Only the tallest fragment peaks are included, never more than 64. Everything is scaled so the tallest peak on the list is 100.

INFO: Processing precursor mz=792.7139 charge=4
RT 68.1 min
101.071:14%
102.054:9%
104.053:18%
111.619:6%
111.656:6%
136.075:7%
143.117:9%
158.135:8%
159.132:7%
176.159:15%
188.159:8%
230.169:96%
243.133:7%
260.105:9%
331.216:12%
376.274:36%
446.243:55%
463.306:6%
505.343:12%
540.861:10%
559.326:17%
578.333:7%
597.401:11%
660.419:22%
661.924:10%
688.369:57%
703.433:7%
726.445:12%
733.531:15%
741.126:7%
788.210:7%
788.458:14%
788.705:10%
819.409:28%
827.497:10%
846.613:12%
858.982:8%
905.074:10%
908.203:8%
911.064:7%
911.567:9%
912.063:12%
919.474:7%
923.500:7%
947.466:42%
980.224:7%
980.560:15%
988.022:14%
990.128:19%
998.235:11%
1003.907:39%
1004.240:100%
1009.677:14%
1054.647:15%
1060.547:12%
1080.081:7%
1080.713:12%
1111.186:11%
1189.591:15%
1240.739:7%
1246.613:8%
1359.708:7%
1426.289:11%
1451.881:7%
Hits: {"(tmt)-TDLEMQIEGLK(tmt)EELAYLK(tmt)K(tmt)": "99%"}
Mods: a TMT 6/10/11-plex tag on the N-terminus, a TMT 6/10/11-plex tag on K11, a TMT 6/10/11-plex tag on K18 and a TMT 6/10/11-plex tag on K19 | Calculated monoisotopic mass: 3166.8335 Da | Precursor mass error: -2.2 ppm | Cleavages seen: 18 of 18 | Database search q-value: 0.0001 | From protein: Keratin, type I cytoskeletal 19 (KRT19, P08727) | Taxon: Homo sapiens | Order taken from the database: none
Fragment assignments: imm. Q 101.071 | imm. E 102.054 | imm. M 104.053 | imm. Y 136.075 | intact tag 230.169 | int LE 243.133 | int MQ 260.105 | b1 331.216 | y1 376.274 | b2 446.243 | y4++ 505.343 | y5++ 540.861 | b3 559.326 | y6++ 597.401 | y11+++ 660.419 | y7++ 661.924 | b4 688.369 | y12+++ 703.433 | y8++ 726.445 | y2 733.531 | y13+++ 741.126 | parent-H2O++++ 788.210 | parent-NH3++++ 788.458 | parent-NH3++++ 13C 788.705 | b5 819.409 | y15+++ 827.497 | y3 846.613 | b11++ 858.982 | y9++ 905.074 | y17+++ 908.203 | a6 919.474 | b12++ 923.500 | b6 947.466 | b13++ 988.022 | y11++ 990.128 | y4 1009.677 | y12++ 1054.647 | b7 1060.547 | b15++ 1080.081 | y5 1080.713 | y13++ 1111.186 | b8 1189.591 | y15++ 1240.739 | b9 1246.613 | b10 1359.708 | y8 1451.881

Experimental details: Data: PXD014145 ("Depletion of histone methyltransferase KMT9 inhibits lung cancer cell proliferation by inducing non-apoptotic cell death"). Sampled organism(s): Homo sapiens. Sample details: strain: A549; material: cells; time: 3 days after transfection; medium: DMEM with 10% fetal calf serum; mixed conditions: siControl and siKMT9alpha knock-down, 4 replicates each. The sample was digested using trypsin. Mass spectrometer: Q Exactive. Fragmentation method: HCD.